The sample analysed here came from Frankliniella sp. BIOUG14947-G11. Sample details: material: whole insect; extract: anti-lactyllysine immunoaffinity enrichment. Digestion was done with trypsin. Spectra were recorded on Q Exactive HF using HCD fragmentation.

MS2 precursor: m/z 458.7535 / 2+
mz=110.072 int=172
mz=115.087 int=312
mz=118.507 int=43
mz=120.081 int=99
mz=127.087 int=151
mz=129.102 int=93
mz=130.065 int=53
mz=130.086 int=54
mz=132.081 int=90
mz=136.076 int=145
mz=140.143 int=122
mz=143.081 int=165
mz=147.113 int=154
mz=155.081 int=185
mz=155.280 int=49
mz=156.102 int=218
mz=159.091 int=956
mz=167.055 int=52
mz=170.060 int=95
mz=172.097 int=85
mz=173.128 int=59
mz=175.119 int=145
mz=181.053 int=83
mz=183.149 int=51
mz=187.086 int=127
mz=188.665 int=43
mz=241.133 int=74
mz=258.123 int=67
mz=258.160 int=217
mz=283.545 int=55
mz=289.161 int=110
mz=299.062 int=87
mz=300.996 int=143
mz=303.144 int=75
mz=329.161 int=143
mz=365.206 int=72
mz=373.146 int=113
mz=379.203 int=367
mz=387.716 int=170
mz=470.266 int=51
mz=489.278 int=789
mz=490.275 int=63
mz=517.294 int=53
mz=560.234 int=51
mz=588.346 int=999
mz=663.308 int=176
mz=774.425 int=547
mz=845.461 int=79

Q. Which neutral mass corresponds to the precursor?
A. From (m/z − 1.00728) × 2 we get 915.492 Da.

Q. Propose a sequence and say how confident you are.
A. AAWVK(lac)NR (prob. 90%)

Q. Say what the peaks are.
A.
y1	175.119
y2	289.161
y3	489.278
y4	588.346
y5	774.425
y5^2	387.716
y6	845.461
b2	143.081
b3	329.161
y5-17^2	379.203
a2	115.087
int. AW	258.123
immonium W	159.091

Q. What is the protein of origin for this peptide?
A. Chitinase-like protein Idgf4 (LOC113205255, A0A9C6U7Z1, Frankliniella occidentalis), residues 393 to 399 (other genes whose proteins hold it: 1).

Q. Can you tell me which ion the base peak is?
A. The peak at m/z 588.346 is the ion y4, which here means the last 4 residues (VKNR), charge 1+.

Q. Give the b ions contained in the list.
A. b2 and b3.

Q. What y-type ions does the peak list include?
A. y1, y2, y3, y4, y5 and y6.